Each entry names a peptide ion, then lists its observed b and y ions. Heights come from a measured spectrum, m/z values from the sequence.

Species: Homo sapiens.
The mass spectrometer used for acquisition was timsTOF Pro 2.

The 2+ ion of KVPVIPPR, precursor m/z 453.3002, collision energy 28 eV
228.171, 0.10 = b2
272.172, 0.09 = y2
369.224, 0.16 = y3
482.309, 0.26 = y4
581.377, 0.18 = y5
678.430, 1.00 = y6
777.498, 0.18 = y7

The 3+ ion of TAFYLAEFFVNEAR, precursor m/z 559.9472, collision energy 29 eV
483.224, 0.57 = b4
489.242, 0.46 = y4
588.310, 0.87 = y5
596.308, 0.50 = b5
667.345, 0.56 = b6
735.378, 0.61 = y6
796.388, 0.41 = b7
882.447, 0.32 = y7
943.456, 0.56 = b8
1011.489, 1.00 = y8
1082.526, 0.72 = y9
1195.611, 0.45 = y10

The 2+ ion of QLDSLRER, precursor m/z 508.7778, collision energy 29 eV
304.162, 0.33 = y2
357.177, 0.20 = b3
444.209, 0.24 = b4
460.263, 0.61 = y3
557.293, 0.20 = b5
573.347, 0.64 = y4
660.379, 0.42 = y5
775.406, 1.00 = y6
842.437, 0.35 = b7
888.490, 0.34 = y7

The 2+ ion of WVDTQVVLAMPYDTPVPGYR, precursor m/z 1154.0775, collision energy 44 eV
492.257, 1.00 = y4
591.325, 0.39 = y5
630.288, 0.86 = b5
688.378, 0.45 = y6
729.357, 0.95 = b6
789.425, 0.29 = y7
828.425, 0.43 = b7
941.509, 0.50 = b8
1012.546, 0.43 = b9
1143.587, 0.40 = b10
1164.568, 0.49 = y10
1295.609, 0.18 = y11
1366.646, 0.26 = y12
1479.730, 0.18 = y13

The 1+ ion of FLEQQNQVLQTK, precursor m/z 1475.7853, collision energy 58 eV
489.303, 0.60 = y4
518.261, 0.30 = b4
588.372, 0.52 = y5
646.320, 0.44 = b5
716.430, 0.25 = y6
760.362, 0.55 = b6
830.473, 0.64 = y7
888.421, 0.64 = b7
958.532, 0.70 = y8
987.489, 1.00 = b8
1086.590, 0.41 = y9
1100.573, 0.26 = b9
1215.633, 0.66 = y10
1228.632, 0.64 = b10
1329.680, 0.78 = b11

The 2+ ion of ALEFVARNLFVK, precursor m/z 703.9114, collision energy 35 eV
314.171, 0.65 = b3
393.250, 0.66 = y3
461.239, 0.51 = b4
506.334, 0.53 = y4
560.308, 0.49 = b5
620.377, 0.15 = y5
776.478, 0.38 = y6
787.446, 0.26 = b7
847.515, 0.27 = y7
901.489, 1.00 = b8
946.583, 0.57 = y8
1014.573, 0.75 = b9
1093.652, 0.29 = y9
1161.641, 0.30 = b10
1222.694, 0.38 = y10
1260.710, 0.45 = b11

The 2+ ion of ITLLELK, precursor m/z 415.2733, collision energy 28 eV
215.139, 0.43 = b2
260.197, 0.26 = y2
389.239, 0.04 = y3
502.324, 1.00 = y4
615.408, 0.62 = y5

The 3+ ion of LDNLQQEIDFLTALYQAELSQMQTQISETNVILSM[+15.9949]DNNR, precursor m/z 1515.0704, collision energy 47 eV
289.162, 0.77 = y2
712.362, 0.71 = b6
865.383, 0.69 = y7
954.489, 0.49 = b8
989.979, 0.74 = y17^2+
1163.044, 0.50 = y20^2+
1216.584, 0.14 = b10
1219.586, 0.54 = y21^2+
1329.668, 0.25 = b11
1465.187, 1.00 = y25^2+

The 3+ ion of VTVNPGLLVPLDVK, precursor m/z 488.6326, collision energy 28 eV
414.235, 1.00 = b4
568.309, 0.35 = b6
571.345, 0.82 = y5
670.413, 0.14 = y6
681.393, 0.82 = b7
783.497, 0.57 = y7
794.477, 0.72 = b8

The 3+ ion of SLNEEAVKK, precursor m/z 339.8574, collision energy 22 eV
275.208, 0.75 = y2
315.166, 0.75 = b3
352.203, 0.81 = y6^2+
374.276, 0.83 = y3
409.224, 1.00 = y7^2+
445.313, 0.79 = y4
574.356, 0.76 = y5
703.398, 1.00 = y6
817.441, 0.31 = y7

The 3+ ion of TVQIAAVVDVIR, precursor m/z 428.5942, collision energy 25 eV
387.271, 0.27 = y3
502.298, 0.89 = y4
513.303, 1.00 = b5
584.340, 0.36 = b6
601.367, 0.58 = y5
700.435, 0.32 = y6
955.594, 0.10 = y9